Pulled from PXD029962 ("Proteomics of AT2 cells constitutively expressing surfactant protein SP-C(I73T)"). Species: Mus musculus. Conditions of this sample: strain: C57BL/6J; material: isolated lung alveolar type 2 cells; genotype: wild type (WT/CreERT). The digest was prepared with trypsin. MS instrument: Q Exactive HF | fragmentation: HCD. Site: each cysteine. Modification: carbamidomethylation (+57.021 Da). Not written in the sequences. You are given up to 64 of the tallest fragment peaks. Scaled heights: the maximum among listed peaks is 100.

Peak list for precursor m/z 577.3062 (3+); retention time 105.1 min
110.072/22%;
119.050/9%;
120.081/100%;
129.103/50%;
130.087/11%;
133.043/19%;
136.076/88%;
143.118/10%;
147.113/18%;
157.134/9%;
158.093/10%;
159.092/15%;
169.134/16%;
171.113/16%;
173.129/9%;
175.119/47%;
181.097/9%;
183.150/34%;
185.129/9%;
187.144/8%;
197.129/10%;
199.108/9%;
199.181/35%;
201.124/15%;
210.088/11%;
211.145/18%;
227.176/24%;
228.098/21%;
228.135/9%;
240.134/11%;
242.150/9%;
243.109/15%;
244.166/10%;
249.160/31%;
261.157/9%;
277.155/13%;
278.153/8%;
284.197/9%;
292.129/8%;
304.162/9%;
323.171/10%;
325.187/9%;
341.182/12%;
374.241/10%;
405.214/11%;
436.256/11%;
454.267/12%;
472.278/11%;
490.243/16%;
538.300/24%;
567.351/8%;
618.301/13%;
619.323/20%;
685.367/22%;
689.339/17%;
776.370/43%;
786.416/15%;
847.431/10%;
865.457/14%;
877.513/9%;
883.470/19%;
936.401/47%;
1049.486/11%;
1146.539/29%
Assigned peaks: 175.119 [y1 +R], 538.300 [y4 +YLS], 685.367 [y5 +F], 786.416 [y6 +T], 883.470 [y7 +P], 619.323 [b6], 847.431 [b8 +ID], 158.093 [y1-NH3], 865.457 [y7-H2O], 243.109 [internal NGA], 120.081 [imm(F)], 136.076 [imm(Y)]
Leading candidate: KTNGAFIDPTFYLSR - good
Calculated mass: 1728.8835 Da
Precursor error: +7.7 ppm
Intensity explained: 32%
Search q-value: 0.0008
Observed mass: 1728.897 Da
Order not shown by the fragments: K1-F6, I7-D8, Y12-S14